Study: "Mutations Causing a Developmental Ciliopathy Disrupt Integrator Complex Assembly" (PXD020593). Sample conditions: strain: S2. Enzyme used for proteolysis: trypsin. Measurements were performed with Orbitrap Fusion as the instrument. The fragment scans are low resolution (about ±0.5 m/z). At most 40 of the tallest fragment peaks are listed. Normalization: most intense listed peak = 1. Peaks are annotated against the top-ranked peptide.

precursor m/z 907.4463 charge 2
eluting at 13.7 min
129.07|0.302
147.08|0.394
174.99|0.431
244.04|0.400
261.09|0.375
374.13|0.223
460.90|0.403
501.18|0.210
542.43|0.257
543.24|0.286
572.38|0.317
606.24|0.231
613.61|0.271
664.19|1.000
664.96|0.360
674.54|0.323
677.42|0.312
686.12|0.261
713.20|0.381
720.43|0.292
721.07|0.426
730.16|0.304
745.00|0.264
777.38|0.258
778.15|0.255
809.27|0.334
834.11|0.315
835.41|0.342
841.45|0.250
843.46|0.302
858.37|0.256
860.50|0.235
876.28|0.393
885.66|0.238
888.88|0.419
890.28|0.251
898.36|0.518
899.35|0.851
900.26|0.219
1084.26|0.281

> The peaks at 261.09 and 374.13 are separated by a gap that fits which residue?
With a residue mass of 113.08, leucine or isoleucine (L/I) matches the gap of 113.04.

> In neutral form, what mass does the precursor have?
It is 1812.878 Da, since (m/z − 1.00728) × 2 gives that value.

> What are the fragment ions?
  147.08 y1
  261.09 y2
  374.13 y3
  730.16 y6
  501.18 b4
  713.20 b6
  1084.26 b9
  664.19 b11 2+
  777.38 b13 2+
  129.07 y1-H2O
  542.43 y9-H2O 2+ or b9 2+
  898.36 precursor-H2O 2+

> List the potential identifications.
1. TENRPDHAYNELLNK	confident, 99%